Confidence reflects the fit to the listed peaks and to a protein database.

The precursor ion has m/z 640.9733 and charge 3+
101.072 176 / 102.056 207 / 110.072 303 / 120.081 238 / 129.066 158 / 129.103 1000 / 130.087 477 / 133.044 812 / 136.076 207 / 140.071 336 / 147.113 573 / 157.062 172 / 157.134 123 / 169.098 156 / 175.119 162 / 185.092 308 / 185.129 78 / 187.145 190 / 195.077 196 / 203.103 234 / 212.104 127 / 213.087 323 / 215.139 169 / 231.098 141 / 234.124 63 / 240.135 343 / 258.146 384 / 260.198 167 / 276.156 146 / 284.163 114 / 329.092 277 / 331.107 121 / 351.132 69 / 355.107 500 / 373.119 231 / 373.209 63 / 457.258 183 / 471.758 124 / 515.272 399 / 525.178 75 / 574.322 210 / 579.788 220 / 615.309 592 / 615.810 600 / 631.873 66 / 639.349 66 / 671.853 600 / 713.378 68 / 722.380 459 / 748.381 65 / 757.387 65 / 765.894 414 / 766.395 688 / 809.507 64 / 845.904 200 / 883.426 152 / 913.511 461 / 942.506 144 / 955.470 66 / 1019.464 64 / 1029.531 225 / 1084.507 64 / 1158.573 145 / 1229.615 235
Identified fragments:
mz,ion
147.113,y1 +K
276.156,y2 +E
574.322,y5 +GLQ
942.506,y8 +PRN[Deamidated]
471.758,y8^2+
1029.531,y9 +S
515.272,y9^2+
1158.573,y10 +E
579.788,y10^2+
1229.615,y11 +A
615.309,y11^2+
671.853,y12^2+ +L
722.380,y13^2+ +T
765.894,y14^2+ +S
845.904,y15^2+ +C[Carbamidomethyl]
231.098,b2 +ET
129.103,y1-18
130.087,y1-17
258.146,y2-18
713.378,y13-18^2+
757.387,y14-17^2+
213.087,b2-18
373.119,b3-18
102.056,a1
203.103,a2
157.134,internal-LA-28
185.092,internal-SP
185.129,internal-LA
187.145,internal-TL-28
215.139,internal-TL
373.209,internal-STLA
101.072,immonium Q
133.044,immonium C(cam)
615.810,y11^2+ isotope
766.395,y14^2+ isotope
Matches:
* ETC[Carbamidomethyl]STLAESPRN[Deamidated]GLQEK | high, 95%
Formula: C77H129N23O32S; Calculated mass: 1919.8895 Da; Matched intensity: 69%; Measured neutral mass: 1919.898 Da; Residues whose order the peaks leave open: E1-T2, P10-N12, G13-Q15

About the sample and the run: The analysed material came from Homo sapiens. Recorded for this sample: material: cell line; strain: IOSE397. Enzymatic digestion was performed using trypsin. Spectra were acquired by HCD fragmentation.